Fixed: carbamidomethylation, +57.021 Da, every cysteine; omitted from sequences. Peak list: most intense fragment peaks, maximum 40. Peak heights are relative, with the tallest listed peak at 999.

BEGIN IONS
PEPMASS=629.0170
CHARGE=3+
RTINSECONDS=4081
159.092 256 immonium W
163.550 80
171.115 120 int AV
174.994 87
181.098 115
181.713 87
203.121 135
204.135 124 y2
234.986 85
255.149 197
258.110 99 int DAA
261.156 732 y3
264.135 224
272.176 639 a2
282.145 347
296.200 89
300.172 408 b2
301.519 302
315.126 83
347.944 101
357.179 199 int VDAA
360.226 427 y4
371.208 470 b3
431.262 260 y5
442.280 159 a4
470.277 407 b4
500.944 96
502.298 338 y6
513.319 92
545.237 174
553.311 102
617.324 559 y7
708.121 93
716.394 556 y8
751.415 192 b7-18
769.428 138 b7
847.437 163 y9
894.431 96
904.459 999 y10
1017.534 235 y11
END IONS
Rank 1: WIAVPTTVLGMVDAAVGGK (prob. 99%)
Modifications: none | Explained intensity: 74% | Protein: 3-dehydroquinate synthase (aroB, A0ABY6I278) | Species: Streptomyces peucetius | Order not shown by the fragments: W1-I2, P5-T7, G18-K19

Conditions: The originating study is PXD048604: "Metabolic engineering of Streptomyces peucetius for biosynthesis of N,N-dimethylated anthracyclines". The analysed material came from Streptomyces peucetius subsp. caesius. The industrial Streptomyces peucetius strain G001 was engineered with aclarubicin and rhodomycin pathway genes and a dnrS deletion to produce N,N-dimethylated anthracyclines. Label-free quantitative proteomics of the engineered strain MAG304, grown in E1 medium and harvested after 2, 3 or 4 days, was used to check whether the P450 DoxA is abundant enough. Enzyme used for proteolysis: trypsin. The instrument was Q Exactive HF, and the fragmentation method was HCD.